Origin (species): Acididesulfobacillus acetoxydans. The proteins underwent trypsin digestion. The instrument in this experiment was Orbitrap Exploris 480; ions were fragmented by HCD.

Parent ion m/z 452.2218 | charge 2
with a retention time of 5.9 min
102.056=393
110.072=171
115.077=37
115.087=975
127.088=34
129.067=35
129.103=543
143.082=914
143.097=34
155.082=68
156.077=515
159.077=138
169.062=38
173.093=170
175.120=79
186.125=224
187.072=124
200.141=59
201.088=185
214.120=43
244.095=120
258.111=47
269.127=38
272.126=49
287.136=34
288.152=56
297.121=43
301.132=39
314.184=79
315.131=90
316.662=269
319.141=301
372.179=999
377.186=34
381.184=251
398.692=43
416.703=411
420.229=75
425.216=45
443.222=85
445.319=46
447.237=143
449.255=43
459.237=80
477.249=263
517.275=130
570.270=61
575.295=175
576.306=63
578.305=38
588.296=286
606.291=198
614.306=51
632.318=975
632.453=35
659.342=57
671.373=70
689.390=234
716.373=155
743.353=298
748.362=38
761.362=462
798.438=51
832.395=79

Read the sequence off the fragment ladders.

For the precursor at m/z 452.2218 in charge state 2+, the neutral mass is 902.429 Da.

y fragments, read from the C-terminus, starting with one water and one proton (19.018):
y1 156.077: +137.059 = H
y2 319.141: +163.064 = Y
y3 447.237: +128.096 = K
y? 575.295: +128.058 = tentatively Q, or A + G, order unknown
y? 632.318: +57.023 = G
y? 761.362: +129.044 = E
y? 832.395: +71.033 = A
Last y -> MH+ (whole peptide): 71.04 = A

Here is the b series, read from the N-terminus and starting from a proton (1.007):
b2 143.082: +142.075 = possibly A + A
b3 272.126: +129.044 = E
b? 748.362: +476.236 = a gap (residues unknown)
Beyond the last b ion, up to the whole peptide (MH+, less water): 137.06 = H

What the steps support is AAEG{128.058}KYH; they leave the rest open.

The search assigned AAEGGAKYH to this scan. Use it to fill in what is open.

GA accounts for the 128.058 gap (calc. 128.059).
The peptide's calculated mass is 902.425 Da.

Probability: 0.99
Interpreted peaks:
y7-H2O++ 372.179
a2+ 115.087
y6+ 632.318
b2+ 143.082
y1+ 156.077
y7+ 761.362
y8++ 416.703
E immonium 102.056
y2+ 319.141
y7-H2O+ 743.353
y6++ 316.662
y7++ 381.184
internal AE 201.088
y5+ 575.295
H immonium 110.072
internal AE-CO 173.093
y3+ 447.237
internal EG-CO 159.077
internal EG 187.072
internal EGG 244.095
internal AEGG 315.131
internal GGAK 314.184
y8+ 832.395
internal GAKY 420.229
internal AK 200.141
y5++ 288.152
b3+ 272.126
internal AEG 258.111
y2-H2O+ 301.132
internal EG-H2O 169.062
b8+ 748.362
internal GA 129.067